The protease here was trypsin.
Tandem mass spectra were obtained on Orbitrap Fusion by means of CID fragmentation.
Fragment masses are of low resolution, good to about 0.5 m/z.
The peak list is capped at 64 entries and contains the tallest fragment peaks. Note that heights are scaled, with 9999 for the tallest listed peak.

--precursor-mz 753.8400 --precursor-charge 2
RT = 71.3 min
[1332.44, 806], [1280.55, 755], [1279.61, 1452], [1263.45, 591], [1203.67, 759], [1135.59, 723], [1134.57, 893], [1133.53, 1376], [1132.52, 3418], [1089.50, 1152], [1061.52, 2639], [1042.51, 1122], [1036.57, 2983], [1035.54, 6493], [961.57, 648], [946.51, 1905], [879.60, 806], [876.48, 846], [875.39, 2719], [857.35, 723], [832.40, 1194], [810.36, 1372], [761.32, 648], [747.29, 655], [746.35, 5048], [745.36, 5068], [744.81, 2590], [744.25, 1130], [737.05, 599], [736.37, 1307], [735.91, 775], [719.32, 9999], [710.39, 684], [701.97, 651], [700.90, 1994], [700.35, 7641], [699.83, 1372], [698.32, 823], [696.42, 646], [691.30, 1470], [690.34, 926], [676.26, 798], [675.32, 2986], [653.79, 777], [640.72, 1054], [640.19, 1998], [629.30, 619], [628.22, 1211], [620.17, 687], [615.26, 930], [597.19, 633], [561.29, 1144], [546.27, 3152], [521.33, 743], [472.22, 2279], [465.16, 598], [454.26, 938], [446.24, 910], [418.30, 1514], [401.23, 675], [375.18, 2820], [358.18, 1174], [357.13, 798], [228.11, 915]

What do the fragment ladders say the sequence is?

The precursor at m/z 753.8400, charge 2+, has a neutral mass of 1505.665 Da.

From the C-terminus, the y series, with water plus one proton (19.018) as its origin:
y? 546.27: +527.25 = residues not identified by this step
y? 675.32: +129.05 = E
y? 746.35: +71.03 = A
y? 875.39: +129.04 = E
y? 946.51: +71.12 = A
y? 1061.52: +115.01 = D
y? 1132.52: +71.00 = A
y? 1279.61: +147.09 = F
From the last y ion up to MH+: 227.06 = a gap consistent with A + R, or K/Q + V, or L/I + N

b series, N-terminal residue first, counted from a proton (1.007):
b2 228.11: +227.10 = a gap consistent with A + R, or K/Q + V, or L/I + N
b3 375.18: +147.07 = F
b4 446.24: +71.06 = A
b5 561.29: +115.05 = D
b7 761.32: +200.03 = a gap consistent with A + E, or L/I + S, or T + V
b8 832.40: +71.08 = A
b9 961.57: +129.17 = E
b10 1089.50: +127.93 = K/Q
b11 1203.67: +114.17 = N
Last b ion to MH+ minus water: 284.99 = a gap consistent with E + R, or V + W

Combined: {227.10}FADAEAE(K/Q)N{284.99}. These steps give only the mass of each gap.

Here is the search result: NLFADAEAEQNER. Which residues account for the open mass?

NL accounts for the 227.10 gap (calc. 227.127).
ER accounts for the 284.99 gap (calc. 285.144).
Total: 1505.675 Da calculated, 1505.665 Da from the precursor.

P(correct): 99%
Fragment ions: b_2 = 228.11; b_3-18 = 357.13; b_3-17 = 358.18; b_3 = 375.18; y_3-17 = 401.23; y_3 or a_4 = 418.30; b_4 = 446.24; y_4 = 546.27; b_5 = 561.29; b_6-17 = 615.26; y_5 = 675.32; y_5+i = 676.26; b_7-17 = 744.25; precursor-18(2+) = 744.81; y_6 = 746.35; y_6+i = 747.29; b_7 = 761.32; b_8 = 832.40; y_7-18 = 857.35; y_7 = 875.39; y_7+i = 876.48; y_8 = 946.51; b_9 = 961.57; y_9 = 1061.52; b_10 = 1089.50; y_10 = 1132.52; y_10+i = 1133.53; b_11 = 1203.67; y_11 = 1279.61; y_11+i = 1280.55